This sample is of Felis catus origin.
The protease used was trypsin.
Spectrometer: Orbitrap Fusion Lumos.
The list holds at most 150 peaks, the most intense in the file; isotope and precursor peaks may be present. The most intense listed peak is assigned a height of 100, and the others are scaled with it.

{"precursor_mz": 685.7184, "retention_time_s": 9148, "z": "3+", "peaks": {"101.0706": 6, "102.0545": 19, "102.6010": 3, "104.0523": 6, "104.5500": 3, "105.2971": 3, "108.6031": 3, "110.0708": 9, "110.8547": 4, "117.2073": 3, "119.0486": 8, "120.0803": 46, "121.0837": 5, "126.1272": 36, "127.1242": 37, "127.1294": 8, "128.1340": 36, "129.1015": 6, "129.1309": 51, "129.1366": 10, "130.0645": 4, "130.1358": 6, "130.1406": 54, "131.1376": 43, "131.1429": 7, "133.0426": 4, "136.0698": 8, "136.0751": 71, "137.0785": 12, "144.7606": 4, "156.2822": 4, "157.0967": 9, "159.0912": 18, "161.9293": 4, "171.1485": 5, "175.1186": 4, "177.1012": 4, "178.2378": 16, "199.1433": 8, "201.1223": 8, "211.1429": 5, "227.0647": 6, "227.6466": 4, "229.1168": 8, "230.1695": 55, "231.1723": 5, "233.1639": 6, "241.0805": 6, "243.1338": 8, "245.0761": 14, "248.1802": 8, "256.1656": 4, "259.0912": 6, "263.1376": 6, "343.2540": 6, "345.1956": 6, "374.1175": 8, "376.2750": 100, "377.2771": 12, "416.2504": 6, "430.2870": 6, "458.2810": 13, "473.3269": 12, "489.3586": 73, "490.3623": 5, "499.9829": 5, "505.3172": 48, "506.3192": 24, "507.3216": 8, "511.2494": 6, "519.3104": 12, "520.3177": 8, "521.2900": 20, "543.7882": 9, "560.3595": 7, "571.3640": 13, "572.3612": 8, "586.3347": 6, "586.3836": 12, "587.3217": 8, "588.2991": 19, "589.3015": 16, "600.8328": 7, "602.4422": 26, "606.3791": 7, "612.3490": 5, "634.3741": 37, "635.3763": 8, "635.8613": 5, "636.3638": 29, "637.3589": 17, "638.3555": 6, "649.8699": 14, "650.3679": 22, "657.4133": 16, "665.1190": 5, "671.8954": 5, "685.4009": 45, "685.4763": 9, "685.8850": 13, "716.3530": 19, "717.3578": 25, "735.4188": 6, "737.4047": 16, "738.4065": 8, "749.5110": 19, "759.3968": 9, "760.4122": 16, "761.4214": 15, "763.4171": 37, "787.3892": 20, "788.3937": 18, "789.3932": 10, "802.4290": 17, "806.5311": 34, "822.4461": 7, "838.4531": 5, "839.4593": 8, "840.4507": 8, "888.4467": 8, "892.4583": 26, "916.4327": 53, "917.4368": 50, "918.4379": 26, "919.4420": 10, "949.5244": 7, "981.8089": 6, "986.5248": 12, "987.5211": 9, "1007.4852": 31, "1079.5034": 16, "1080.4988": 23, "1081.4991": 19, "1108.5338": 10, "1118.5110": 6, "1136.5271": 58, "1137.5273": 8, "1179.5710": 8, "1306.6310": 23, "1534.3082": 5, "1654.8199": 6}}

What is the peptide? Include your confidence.
[TMT6plex]-SGFIEEDELGFILK[TMT6plex], 99%

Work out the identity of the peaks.
102.0545 imm. E, 120.0803 imm. F, 121.0837 imm. F isotope, 126.1272 reporter, 127.1242 reporter, 127.1294 reporter, 128.1340 reporter, 129.1309 reporter, 129.1366 reporter, 130.1358 reporter, 130.1406 reporter, 131.1376 reporter, 131.1429 reporter, 230.1695 tag ion, 231.1723 tag ion isotope, 374.1175 internal EED, 376.2750 y1, 377.2771 y1 isotope, 489.3586 y2, 490.3623 y2 isotope, 521.2900 b3, 602.4422 y3, 606.3791 a4, 634.3741 b4, 635.3763 b4 isotope, 735.4188 a5, 749.5110 y4, 763.4171 b5, 806.5311 y5, 892.4583 b6, 1007.4852 b7, 1108.5338 a8, 1118.5110 b8-H2O, 1136.5271 b8, 1137.5273 b8 isotope, 1306.6310 b10

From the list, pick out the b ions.
b3, b4, b5, b6, b7, b8 and b10.

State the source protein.
Parvalbumin alpha (PVALB, P80079), residues 56 to 69.

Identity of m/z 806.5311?
The ion at m/z 806.5311 is y5, corresponding to the last 5 residues (GFILK), charge 1+.

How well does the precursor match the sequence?
Calc. m/z 685.7187, error -0.4 ppm.